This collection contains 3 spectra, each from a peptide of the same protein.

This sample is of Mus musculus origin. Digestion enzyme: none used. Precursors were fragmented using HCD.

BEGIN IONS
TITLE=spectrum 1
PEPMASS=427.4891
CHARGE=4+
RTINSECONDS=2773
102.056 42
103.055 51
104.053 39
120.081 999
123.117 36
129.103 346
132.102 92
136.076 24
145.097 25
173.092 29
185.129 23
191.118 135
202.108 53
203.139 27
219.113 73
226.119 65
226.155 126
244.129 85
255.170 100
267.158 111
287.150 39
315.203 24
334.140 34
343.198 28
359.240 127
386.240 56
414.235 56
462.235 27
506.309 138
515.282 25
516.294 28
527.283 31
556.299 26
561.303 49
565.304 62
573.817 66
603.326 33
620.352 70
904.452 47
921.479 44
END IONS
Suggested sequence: FADKVPKTAENFRAL
Estimated confidence: 99%
What each peak is: 120.081 is immonium F, 506.309 is y4, 191.118 is a2, 359.240 is y3, 226.155 is int(PK), 132.102 is y1, 244.129 is int(DK), 219.113 is b2, 620.352 is y5, 573.817 is y10 2+, 565.304 is y10-NH3 2+, 414.235 is int(ADKV), 561.303 is b5, 904.452 is y8-NH3, 921.479 is y8, 102.056 is immonium E, 334.140 is b3, 603.326 is y5-NH3, 527.283 is int(PKTAE), 173.092 is int(TA), 343.198 is int(DKV), 203.139 is y2, 462.235 is b4, 145.097 is int(TA-CO), 185.129 is y2-H2O

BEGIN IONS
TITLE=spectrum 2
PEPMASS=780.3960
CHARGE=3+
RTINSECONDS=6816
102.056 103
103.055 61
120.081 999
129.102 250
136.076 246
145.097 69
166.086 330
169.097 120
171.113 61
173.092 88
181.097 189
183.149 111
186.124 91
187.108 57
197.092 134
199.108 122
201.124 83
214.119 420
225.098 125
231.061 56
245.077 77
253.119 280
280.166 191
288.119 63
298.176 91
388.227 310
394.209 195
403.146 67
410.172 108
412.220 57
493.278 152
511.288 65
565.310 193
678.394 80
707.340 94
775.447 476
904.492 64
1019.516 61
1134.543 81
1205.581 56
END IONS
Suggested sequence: VNPTVFFDITADDEPLGRVSF
Estimated confidence: 99%
What each peak is: 120.081 is immonium F, 775.447 is y7, 214.119 is b2, 166.086 is y1, 388.227 is y7 2+, 253.119 is y2, 394.209 is b4-H2O, 565.310 is y5, 280.166 is int(PTV-H2O), 181.097 is int(PT-H2O), 493.278 is b5-H2O, 197.092 is b2-NH3, 199.108 is int(PT), 169.097 is int(VS-H2O), 410.172 is int(FFD), 102.056 is immonium E, 707.340 is int(PTVFFD), 298.176 is int(PTV), 186.124 is a2, 173.092 is int(TA), 201.124 is int(TV), 1134.543 is y10, 678.394 is y6, 245.077 is int(DE), 145.097 is int(TA-CO), 403.146 is int(TADD), 511.288 is b5, 904.492 is y8, 288.119 is int(TAD), 171.113 is int(LG), 1019.516 is y9, 187.108 is int(VS), 412.220 is b4, 231.061 is int(DD), 1205.581 is y11

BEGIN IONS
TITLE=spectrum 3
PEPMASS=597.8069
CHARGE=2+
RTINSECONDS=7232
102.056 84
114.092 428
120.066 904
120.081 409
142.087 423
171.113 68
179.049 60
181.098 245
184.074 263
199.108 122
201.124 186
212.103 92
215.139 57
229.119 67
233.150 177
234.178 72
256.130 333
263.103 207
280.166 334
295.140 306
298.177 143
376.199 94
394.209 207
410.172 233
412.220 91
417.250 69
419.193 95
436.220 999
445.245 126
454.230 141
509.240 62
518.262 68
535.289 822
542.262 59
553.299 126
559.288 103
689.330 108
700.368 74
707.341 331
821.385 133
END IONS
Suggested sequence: [Acetyl]-VNPTVFFDIT
Estimated confidence: 99%
What each peak is: 436.220 is b4-H2O, 120.066 is y1, 535.289 is b5-H2O, 114.092 is a1, 142.087 is b1, 120.081 is immonium F, 280.166 is int(PTV-H2O), 256.130 is b2, 707.341 is int(PTVFFD), 181.098 is int(PT-H2O), 410.172 is int(FFD), 263.103 is int(FD), 201.124 is int(TV), 233.150 is y2, 298.177 is int(PTV), 454.230 is b4, 553.299 is b5, 445.245 is int(PTVF), 199.108 is int(PT), 212.103 is int(NP), 412.220 is int(NPTV), 102.056 is y1-H2O, 700.368 is b6, 171.113 is int(PT-CO), 229.119 is int(DI), 509.240 is int(VFFD), 215.139 is y2-H2O

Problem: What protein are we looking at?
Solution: Peptidyl-prolyl cis-trans isomerase A (Ppia, P17742).

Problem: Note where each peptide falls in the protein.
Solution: VNPTVFFDIT (2-11), VNPTVFFDITADDEPLGRVSF (2-22), FADKVPKTAENFRAL (25-39).

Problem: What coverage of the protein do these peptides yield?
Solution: 36 out of 164 residues (22%).